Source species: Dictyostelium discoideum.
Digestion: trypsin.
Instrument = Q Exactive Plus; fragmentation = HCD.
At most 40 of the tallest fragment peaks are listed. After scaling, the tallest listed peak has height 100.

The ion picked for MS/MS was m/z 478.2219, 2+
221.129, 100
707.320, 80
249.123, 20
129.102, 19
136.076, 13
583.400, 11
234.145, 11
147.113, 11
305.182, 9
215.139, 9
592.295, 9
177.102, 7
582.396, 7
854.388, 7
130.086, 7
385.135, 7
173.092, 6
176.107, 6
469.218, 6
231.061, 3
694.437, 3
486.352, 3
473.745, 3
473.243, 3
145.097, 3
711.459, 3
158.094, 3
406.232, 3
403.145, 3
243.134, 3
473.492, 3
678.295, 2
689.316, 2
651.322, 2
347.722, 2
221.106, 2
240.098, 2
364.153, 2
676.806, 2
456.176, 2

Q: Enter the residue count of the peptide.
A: It contains 9 residues.

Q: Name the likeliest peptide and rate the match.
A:
  TFDDATASK (confident)

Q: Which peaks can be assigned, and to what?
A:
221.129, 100 [a2+]
707.320, 80 [y7+]
249.123, 20 [b2+]
129.102, 19 [y1-H2O+]
136.076, 13 [?]
583.400, 11 [?]
234.145, 11 [y2+]
147.113, 11 [y1+]
305.182, 9 [y3+]
215.139, 9 [?]
592.295, 9 [y6+]
177.102, 7 [?]
582.396, 7 [?]
854.388, 7 [y8+]
130.086, 7 [y1-NH3+]
385.135, 7 [?]
173.092, 6 [AT internal]
176.107, 6 [?]
469.218, 6 [precursor-H2O++]
231.061, 3 [DD internal]
694.437, 3 [?]
486.352, 3 [?]
473.745, 3 [?]
473.243, 3 [?]
145.097, 3 [AT-CO internal]
711.459, 3 [?]
158.094, 3 [?]
406.232, 3 [y4+]
403.145, 3 [DDAT internal]
243.134, 3 [?]
473.492, 3 [?]
678.295, 2 [?]
689.316, 2 [y7-H2O+]
651.322, 2 [?]
347.722, 2 [?]
221.106, 2 [?]
240.098, 2 [?]
364.153, 2 [b3+]
676.806, 2 [?]
456.176, 2 [?]

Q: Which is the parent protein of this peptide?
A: Large ribosomal subunit protein eL27 (rpl27, Q55BE6), residues 29 to 37.

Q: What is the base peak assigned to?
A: The annotation at m/z 221.129 is a2+, which stands for the first 2 residues (TF), charge 1+, minus CO.

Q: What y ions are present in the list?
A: y1, y2, y3, y4, y6, y7 and y8.